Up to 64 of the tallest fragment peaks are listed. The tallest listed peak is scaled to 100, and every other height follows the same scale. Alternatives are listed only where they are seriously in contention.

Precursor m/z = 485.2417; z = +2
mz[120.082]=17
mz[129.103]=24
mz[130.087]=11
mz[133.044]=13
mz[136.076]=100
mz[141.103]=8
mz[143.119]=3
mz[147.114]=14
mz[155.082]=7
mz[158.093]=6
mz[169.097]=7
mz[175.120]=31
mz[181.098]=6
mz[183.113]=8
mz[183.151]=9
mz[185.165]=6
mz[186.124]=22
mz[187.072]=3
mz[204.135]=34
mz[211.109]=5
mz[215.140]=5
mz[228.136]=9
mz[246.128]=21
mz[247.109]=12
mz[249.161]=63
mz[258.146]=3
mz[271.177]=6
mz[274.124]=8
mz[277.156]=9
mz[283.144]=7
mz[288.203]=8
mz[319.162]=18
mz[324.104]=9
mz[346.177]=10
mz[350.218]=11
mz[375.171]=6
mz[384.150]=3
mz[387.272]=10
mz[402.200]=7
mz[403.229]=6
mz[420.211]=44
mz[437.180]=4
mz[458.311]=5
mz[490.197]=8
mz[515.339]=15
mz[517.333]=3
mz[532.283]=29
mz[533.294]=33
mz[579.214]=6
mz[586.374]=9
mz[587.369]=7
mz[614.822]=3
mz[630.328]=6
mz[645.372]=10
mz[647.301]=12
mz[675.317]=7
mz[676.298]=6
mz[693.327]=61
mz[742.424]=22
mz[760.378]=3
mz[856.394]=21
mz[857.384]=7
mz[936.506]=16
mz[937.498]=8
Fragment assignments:
147.114 y1+
204.135 y2+
319.162 y3+
420.211 y4+
533.294 y5+
693.327 y6+
856.394 y7+
277.156 b2+
437.180 b3+
129.103 y1-H2O+
130.087 y1-NH3+
186.124 y2-H2O+
402.200 y4-H2O+
258.146 y5-H2O++
675.317 y6-H2O+
676.298 y6-NH3+
249.161 a2+
215.140 internal-IT
246.128 internal-C(cam)I-CO
274.124 internal-C(cam)I
324.104 internal-YC(cam)
375.171 internal-C(cam)IT
490.197 internal-C(cam)ITD
133.044 imm. C(cam)
136.076 imm. Y
Best hit: LYC(cam)ITDGK
Match confidence: firm, 99%
Chemical formula: C42H68N10O14S | Monoisotopic mass: 968.4637 Da | Precursor mass error: +5.3 ppm | Bond coverage: 7 of 7 | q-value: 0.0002

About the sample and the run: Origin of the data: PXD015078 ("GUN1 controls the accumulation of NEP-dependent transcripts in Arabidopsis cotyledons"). Species of origin: Arabidopsis thaliana. For digestion, trypsin was used. Mass spectrometer: Q Exactive.